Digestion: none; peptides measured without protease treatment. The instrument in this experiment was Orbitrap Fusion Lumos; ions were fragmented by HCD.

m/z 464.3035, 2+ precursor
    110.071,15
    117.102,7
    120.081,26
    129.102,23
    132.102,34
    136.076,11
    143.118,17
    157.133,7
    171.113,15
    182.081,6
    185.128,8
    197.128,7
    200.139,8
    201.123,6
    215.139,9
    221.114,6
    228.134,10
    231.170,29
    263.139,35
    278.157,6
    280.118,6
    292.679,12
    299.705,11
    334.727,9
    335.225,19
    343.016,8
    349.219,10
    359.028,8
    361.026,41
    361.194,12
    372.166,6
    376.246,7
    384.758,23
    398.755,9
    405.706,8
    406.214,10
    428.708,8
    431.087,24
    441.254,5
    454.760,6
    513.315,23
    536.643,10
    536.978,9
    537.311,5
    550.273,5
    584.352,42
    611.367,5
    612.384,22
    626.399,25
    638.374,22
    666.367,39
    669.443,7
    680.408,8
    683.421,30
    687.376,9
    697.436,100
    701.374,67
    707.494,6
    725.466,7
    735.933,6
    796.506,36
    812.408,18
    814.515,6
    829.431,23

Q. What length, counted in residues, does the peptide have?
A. Peptide length = 9 residues.

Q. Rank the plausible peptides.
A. KKNAAIAVL [0.95]

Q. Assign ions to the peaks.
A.
697.436  b(7)
796.506  b(8)
132.102  y(1)
231.170  y(2)
626.399  b(6)
513.315  b(5)
349.219  b(7)(2+)
398.755  b(8)(2+)
680.408  b(7)-NH3
669.443  a(7)